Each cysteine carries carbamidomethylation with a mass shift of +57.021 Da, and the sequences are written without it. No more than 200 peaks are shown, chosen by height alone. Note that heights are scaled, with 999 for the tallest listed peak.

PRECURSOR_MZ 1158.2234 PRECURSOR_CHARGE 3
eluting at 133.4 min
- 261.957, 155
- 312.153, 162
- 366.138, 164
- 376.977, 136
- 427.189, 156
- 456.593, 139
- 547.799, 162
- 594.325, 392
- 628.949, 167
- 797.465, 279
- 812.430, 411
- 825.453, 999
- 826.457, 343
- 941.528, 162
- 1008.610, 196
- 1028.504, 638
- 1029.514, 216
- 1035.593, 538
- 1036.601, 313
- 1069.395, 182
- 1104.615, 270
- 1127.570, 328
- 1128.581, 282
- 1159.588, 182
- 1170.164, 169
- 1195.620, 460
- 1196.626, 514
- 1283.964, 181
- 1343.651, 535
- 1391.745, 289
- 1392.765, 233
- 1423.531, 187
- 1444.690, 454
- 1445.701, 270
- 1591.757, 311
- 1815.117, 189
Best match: IIQRDQAPICPVDASGCFTSEVTDFAGQYVK
Conf.: probable
Other candidates: -
Modified residues: only the fixed ones
Elemental formula: C151H234N40O50S2
Mass error: +1.3 ppm
Explained intensity: 72%
Bonds covered: 11 of 30
Protein match: Isoleucine--tRNA ligase, cytoplasmic (IARS1, A0A671U5C9)
Position in protein: 367-397
Taxon: Sparus aurata
Order not shown by the fragments: I1-A7, P8-I9, P11-V12, D13-C17, S20-E21, T23-D24, F25-A26, G27-K31
Matched peaks:
| m/z | ion |
|---|---|
| 312.153 | int. PVD |
| 594.325 | y5 |
| 797.465 | a7 |
| 812.430 | y7 |
| 825.453 | b7 |
| 826.457 | b7 iso1 |
| 1028.504 | y9 |
| 1029.514 | y9 iso1 |
| 1035.593 | b9 |
| 1036.601 | b9 iso1 |
| 1127.570 | y10 |
| 1128.581 | y10 iso1 |
| 1195.620 | b10 |
| 1196.626 | b10 iso1 |
| 1343.651 | y12 |
| 1391.745 | b12 |
| 1444.690 | y13 |
| 1445.701 | y13 iso1 |
| 1591.757 | y14 |

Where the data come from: Sample source (organism): Sparus aurata. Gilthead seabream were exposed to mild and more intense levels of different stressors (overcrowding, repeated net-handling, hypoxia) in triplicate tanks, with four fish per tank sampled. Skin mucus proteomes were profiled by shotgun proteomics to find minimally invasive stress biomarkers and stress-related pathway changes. The sample: material: skin mucus; treatment: hypoxia. Enzyme: trypsin. Instrument: Q Exactive.